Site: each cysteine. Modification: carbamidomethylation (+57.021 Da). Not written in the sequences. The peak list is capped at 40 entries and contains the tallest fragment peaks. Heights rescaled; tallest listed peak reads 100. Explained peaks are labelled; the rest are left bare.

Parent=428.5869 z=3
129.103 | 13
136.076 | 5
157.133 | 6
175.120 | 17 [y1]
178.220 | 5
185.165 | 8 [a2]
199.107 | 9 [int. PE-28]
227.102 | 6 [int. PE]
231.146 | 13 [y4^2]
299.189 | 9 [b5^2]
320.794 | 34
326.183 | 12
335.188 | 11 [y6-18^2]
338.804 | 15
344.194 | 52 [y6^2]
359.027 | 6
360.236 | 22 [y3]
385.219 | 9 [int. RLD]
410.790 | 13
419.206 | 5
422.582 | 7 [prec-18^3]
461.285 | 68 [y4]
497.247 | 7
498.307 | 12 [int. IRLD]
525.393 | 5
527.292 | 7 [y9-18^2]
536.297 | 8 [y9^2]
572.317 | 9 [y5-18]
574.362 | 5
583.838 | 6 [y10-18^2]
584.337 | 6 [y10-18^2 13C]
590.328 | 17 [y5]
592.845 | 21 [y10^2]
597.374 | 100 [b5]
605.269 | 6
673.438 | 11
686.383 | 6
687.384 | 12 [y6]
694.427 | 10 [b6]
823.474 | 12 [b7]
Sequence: VIRLDPETGKR
Probability correct: 99%
Mods: none
Elemental formula: C55H98N18O17
Precursor mass error: +2.4 ppm
Share of listed intensity explained: 74%
Bond coverage: 7 of 10
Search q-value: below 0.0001
Source protein: Regucalcin (Rgn, Q64374)
Residues: 224-234
Species: Mus musculus
Observed mass: 1282.739 Da

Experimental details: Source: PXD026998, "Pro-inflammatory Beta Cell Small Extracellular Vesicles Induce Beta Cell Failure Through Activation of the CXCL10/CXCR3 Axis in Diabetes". The sample is from Mus musculus. Protease: trypsin. Acquisition details: instrument Orbitrap Fusion Lumos, fragmentation HCD.